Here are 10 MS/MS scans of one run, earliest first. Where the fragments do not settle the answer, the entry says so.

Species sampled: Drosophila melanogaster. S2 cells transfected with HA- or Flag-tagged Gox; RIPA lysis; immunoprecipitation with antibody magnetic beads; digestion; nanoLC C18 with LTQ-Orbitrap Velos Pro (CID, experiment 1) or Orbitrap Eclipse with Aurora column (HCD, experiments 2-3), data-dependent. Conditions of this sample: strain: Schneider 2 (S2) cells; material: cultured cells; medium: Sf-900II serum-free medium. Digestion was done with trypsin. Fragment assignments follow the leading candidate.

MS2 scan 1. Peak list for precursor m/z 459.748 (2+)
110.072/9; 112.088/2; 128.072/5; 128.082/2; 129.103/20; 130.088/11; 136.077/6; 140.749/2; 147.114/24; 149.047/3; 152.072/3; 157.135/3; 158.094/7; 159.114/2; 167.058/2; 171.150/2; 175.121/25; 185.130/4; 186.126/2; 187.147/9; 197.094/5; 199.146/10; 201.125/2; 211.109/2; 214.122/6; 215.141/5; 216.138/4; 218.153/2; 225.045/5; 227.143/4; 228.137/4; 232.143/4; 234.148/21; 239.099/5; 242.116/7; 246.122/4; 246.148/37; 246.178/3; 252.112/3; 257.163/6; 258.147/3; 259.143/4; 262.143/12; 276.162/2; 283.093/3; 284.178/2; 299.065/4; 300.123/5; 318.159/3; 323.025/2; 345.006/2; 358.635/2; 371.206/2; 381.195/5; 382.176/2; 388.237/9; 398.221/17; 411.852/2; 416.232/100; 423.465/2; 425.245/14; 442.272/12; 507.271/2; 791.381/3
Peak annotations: none made
Interpretation: none found

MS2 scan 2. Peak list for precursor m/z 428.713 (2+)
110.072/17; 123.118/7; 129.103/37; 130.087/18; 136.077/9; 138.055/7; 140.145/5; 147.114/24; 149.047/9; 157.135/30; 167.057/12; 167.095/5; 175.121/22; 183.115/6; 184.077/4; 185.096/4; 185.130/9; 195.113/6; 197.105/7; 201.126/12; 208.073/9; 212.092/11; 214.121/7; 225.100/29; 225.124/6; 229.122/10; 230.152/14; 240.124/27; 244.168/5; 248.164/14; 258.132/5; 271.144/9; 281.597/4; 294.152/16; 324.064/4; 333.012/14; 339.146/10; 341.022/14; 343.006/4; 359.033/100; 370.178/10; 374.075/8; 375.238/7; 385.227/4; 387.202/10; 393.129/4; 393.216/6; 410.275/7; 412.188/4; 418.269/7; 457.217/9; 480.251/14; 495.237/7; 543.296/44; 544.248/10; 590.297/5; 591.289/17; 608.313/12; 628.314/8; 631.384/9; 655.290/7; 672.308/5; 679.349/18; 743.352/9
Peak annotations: 147.114 (y1 +K), 294.152 (y2 +M(+15.99)), 457.217 (y3 +Y), 544.248 (y4 +S), 672.308 (y5 +Q), 743.352 (y6 +A), 185.130 (b2 +LA), 129.103 (y1-H2O), 130.087 (y1-NH3), 230.152 (y2-CH4SO), 393.216 (y3-CH4SO), 480.251 (y4-CH4SO), 608.313 (y5-CH4SO), 655.290 (y5-NH3), 679.349 (y6-CH4SO), 157.135 (a2), 136.077 (immonium Y)
Interpretation: LAQSYM(+15.99)K
P(correct): 90%
Other possibilities: n/a
From protein: RNA helicase (Dmel\CG7878, Q7K4L8)

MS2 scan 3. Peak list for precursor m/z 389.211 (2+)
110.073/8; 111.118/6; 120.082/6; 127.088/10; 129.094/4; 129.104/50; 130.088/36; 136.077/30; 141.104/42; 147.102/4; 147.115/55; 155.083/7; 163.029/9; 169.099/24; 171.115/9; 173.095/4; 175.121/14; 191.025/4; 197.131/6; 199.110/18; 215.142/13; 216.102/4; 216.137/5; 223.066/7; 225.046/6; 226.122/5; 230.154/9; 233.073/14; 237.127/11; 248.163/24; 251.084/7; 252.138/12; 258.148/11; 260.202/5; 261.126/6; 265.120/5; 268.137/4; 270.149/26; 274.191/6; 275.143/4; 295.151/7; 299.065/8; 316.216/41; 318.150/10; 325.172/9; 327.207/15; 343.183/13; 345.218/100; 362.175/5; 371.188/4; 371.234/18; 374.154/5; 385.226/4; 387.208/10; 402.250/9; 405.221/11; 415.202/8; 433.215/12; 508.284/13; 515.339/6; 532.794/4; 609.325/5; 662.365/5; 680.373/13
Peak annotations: none made
Interpretation: unidentified

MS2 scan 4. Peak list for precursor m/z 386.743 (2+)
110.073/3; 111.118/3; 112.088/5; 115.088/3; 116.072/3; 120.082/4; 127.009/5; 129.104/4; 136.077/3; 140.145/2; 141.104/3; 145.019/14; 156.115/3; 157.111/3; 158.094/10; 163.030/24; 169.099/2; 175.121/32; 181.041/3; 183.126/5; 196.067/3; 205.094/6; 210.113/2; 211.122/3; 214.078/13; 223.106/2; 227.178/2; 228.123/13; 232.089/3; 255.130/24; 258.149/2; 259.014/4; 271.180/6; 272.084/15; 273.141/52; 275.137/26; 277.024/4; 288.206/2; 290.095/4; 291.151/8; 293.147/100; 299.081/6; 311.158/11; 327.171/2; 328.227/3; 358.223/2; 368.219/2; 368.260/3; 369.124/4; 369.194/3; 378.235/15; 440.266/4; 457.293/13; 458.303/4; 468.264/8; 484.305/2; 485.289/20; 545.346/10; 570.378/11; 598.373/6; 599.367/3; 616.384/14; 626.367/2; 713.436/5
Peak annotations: 175.121 (y1 +R), 288.206 (y2 +L), 545.346 (y5 +SAV), 616.384 (y6 +A), 485.289 (b5), 598.373 (b6 +L), 157.111 (y1-H2O), 158.094 (y1-NH3), 271.180 (y2-NH3), 211.122 (b2-NH3), 369.194 (b4-NH3), 468.264 (b5-NH3), 457.293 (a5), 570.378 (a6), 378.235 (prec-NH3^2), 258.149 (SAV internal), 112.088 (immonium R-NH3)
Interpretation: RASAVLR
P(correct): 80%
Other possibilities: n/a

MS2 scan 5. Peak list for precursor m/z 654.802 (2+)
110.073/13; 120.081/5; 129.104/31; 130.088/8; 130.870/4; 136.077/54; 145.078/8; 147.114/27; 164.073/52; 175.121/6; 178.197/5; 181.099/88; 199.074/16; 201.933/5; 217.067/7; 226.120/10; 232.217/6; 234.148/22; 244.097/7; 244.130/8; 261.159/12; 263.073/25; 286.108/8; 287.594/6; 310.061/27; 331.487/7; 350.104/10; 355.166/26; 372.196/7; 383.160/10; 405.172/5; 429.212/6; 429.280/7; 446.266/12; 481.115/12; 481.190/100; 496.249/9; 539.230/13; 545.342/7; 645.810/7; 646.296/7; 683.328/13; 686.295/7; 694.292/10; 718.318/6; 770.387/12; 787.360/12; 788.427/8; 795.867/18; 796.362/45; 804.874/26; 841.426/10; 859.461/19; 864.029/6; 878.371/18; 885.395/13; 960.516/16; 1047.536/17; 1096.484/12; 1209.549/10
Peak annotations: 147.114 (y1 +K), 261.159 (y2 +N), 770.387 (y6), 841.426 (y7 +A), 244.097 (b3 +DGA), 539.230 (b6 +SHA), 686.295 (b7 +F), 885.395 (b9 +AQ), 129.104 (y1-H2O), 130.088 (y1-NH3), 244.130 (y2-NH3), 645.810 (prec-H2O^2), 646.296 (prec-NH3^2), 110.073 (immonium H), 120.081 (immonium F), 136.077 (immonium Y)
Interpretation: DGASHAFAQYNK
P(correct): 99%
Other possibilities: n/a
From protein: F-actin-capping protein subunit alpha (cpa, Q9W2N0)

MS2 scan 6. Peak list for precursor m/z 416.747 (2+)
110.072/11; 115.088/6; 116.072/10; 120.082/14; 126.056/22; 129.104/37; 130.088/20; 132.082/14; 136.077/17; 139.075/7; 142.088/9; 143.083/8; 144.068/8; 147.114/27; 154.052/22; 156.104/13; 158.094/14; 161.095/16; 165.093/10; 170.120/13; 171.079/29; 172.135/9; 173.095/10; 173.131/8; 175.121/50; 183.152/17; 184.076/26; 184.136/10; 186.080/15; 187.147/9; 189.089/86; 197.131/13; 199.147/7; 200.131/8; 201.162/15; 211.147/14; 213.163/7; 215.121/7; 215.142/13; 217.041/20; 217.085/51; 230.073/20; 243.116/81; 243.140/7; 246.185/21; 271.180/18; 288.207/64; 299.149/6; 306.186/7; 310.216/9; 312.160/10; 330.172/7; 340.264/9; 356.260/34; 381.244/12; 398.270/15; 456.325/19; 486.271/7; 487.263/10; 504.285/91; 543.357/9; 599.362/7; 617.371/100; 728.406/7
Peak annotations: none made
Interpretation: no peptide assigned

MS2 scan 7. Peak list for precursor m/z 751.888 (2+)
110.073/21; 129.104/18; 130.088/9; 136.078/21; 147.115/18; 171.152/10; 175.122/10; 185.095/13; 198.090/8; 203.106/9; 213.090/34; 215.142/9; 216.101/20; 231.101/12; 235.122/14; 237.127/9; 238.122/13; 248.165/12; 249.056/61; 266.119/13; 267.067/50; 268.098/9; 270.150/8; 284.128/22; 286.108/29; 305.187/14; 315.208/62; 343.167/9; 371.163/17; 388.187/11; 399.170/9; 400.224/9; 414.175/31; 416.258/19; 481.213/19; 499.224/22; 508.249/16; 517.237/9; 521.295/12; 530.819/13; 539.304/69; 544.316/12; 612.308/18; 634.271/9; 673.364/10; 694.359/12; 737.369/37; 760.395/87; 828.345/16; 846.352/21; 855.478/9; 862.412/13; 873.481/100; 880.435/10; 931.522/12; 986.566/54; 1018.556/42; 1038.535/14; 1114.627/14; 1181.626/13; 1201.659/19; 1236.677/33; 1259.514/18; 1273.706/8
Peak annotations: 147.115 (y1 +K), 315.208 (y3 +PA), 416.258 (y4 +T), 544.316 (y5 +Q), 673.364 (y6 +E), 760.395 (y7 +S), 873.481 (y8 +I), 986.566 (y9 +I), 1114.627 (y10 +Q), 1201.659 (y11 +S), 231.101 (b2 +ET), 517.237 (b5 +ASQ), 129.104 (y1-H2O), 130.088 (y1-NH3), 855.478 (y8-H2O), 213.090 (b2-H2O), 284.128 (b3-H2O), 371.163 (b4-H2O), 499.224 (b5-H2O), 612.308 (b6-H2O), 203.106 (a2), 270.150 (TPA internal), 388.187 (TASQ internal), 400.224 (ASQI internal)
Interpretation: ETASQIISEQTPAK
P(correct): 99%
Other possibilities: n/a
From protein: Replication factor C subunit 3 (RfC38, Q7KLW6)

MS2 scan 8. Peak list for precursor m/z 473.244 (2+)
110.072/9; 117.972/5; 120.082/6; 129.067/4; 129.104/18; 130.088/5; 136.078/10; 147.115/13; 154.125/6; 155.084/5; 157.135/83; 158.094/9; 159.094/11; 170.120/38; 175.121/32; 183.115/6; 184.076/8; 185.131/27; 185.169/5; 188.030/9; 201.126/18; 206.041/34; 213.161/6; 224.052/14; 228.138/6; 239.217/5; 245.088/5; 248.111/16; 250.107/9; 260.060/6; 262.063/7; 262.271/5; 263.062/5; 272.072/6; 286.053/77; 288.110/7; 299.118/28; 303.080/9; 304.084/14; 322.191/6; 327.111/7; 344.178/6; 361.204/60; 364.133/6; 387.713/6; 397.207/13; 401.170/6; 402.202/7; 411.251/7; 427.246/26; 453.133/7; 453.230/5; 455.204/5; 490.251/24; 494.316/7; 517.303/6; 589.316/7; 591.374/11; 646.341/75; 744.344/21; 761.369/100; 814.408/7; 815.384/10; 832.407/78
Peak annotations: none made
Interpretation: unassigned

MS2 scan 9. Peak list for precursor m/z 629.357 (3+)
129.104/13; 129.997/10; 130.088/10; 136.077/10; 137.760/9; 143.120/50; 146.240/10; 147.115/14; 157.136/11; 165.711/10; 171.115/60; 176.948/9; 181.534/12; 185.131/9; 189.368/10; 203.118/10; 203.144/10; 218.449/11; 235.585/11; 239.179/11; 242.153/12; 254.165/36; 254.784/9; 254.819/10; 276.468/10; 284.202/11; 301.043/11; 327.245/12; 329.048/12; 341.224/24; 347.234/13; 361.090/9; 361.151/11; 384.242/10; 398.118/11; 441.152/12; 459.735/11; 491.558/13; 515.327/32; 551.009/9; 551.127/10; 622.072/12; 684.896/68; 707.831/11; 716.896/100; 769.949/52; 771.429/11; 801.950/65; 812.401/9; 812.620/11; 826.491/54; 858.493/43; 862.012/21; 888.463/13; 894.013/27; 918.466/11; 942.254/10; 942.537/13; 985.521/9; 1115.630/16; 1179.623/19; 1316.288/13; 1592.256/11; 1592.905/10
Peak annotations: 147.115 (y1 +K), 347.234 (y3 +SL), 515.327 (y5 +PA), 888.463 (y8 +PEM(+15.99)), 985.521 (y9 +P), 1179.623 (y11 +PP), 716.896 (y13^2 +PR), 801.950 (y15^2 +GI), 858.493 (y16^2 +L), 894.013 (y17^2 +A), 171.115 (b2 +VA), 284.202 (b3 +L), 341.224 (b4 +G), 129.104 (y1-H2O), 130.088 (y1-NH3), 1115.630 (y11-CH4SO), 684.896 (y13-CH4SO^2), 769.949 (y15-CH4SO^2), 826.491 (y16-CH4SO^2), 862.012 (y17-CH4SO^2), 143.120 (a2), 157.136 (AL-CO internal), 185.131 (AL internal), 242.153 (ALG internal), 254.165 (PR internal)
Interpretation: VALGIPRPPPPEM(+15.99)PASLK
P(correct): 99%
Other possibilities: n/a
From protein: Phosphate carrier protein, mitochondrial (Mpcp2, Q9XZE4)

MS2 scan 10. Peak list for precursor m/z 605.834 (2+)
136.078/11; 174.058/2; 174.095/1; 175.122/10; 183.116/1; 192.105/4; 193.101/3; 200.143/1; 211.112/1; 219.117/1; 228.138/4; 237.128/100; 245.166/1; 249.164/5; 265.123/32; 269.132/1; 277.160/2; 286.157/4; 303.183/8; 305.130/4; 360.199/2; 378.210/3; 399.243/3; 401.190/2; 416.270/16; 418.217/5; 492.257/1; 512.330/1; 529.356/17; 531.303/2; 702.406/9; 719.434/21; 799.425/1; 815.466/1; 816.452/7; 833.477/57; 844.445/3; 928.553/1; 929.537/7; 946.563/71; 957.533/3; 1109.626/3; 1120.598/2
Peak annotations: none made
Interpretation: no peptide assigned